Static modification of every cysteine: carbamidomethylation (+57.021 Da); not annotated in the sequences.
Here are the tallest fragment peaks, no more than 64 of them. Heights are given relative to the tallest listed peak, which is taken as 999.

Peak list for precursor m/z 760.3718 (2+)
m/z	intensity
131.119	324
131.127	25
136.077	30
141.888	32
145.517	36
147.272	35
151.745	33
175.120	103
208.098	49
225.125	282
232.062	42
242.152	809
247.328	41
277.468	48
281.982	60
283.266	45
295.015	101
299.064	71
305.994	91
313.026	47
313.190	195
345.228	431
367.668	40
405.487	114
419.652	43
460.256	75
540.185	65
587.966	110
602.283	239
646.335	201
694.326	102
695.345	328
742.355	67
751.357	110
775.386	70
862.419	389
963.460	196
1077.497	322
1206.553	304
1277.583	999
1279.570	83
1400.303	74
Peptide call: (ac)-AEAENTSEVSTVLK (prob. 35%); alternatively AEAENTSEVSTVLK(ac) (prob. 25%)
The peaks do not settle the modification site.
What each peak is under the best match: b5-NH3 = 540.19, y13-NH3++ = 695.35

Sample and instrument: Material from Homo sapiens was analysed. For digestion, trypsin was used. Precursors were fragmented using HCD.